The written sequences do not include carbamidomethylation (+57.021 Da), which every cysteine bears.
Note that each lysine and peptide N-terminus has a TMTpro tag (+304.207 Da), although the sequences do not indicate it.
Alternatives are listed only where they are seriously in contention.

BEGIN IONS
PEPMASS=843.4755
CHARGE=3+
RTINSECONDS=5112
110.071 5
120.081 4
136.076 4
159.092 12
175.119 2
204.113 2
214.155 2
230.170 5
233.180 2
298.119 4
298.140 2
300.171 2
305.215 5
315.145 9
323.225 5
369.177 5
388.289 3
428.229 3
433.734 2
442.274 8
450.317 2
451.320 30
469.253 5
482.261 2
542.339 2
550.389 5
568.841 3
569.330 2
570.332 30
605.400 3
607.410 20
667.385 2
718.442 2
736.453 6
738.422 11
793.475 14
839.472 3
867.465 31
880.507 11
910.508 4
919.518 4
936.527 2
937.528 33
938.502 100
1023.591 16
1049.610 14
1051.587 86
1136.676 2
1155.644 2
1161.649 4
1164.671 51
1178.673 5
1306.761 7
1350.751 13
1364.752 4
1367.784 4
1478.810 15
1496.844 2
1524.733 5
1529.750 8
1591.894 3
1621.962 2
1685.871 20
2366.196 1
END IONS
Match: HQPAEALIWQIGSGEGVK (firm)
Mods: only the fixed ones; Matched intensity: 83%; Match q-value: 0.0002; Source protein: Kinase suppressor of ras 1 (Ksr1, A0A8I6AAT0); Location: 788-805; Precursor neutral mass: 2527.405 Da
Identified fragments: 451.32: y1 | 550.39: y2 | 607.41: y3 | 736.45: y4 | 793.48: y5 | 880.51: y6 | 937.53: y7 | 1178.67: y9 | 1364.75: y10 | 442.27: b1 | 570.33: b2 | 667.39: b3 | 738.42: b4 | 867.47: b5 | 938.50: b6 | 1051.59: b7 | 1164.67: b8 | 1350.75: b9 | 1478.81: b10 | 1591.89: b11 | 718.44: y4-H2O | 919.52: y7-H2O | 1161.65: y9-NH3 | 542.34: a2 | 839.47: a5 | 910.51: a6 | 1023.59: a7 | 1136.68: a8 | 298.14: int(PAE) | 300.17: int(IW) | 315.15: int(WQ) | 369.18: int(PAEA) | 428.23: int(IWQ) | 482.26: int(PAEAL) | 110.07: immonium H | 159.09: immonium W | 305.22: whole tag

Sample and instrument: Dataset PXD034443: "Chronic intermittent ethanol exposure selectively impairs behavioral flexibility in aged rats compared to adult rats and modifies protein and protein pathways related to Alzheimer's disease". Biological source: Rattus norvegicus. Recorded for this sample: material: hippocampus; time: young adult (8 weeks old at start); tmt mix: ethanol gavage and water gavage rats; fraction: 6. Enzyme used for proteolysis: trypsin. The measurements were made on Q Exactive HF.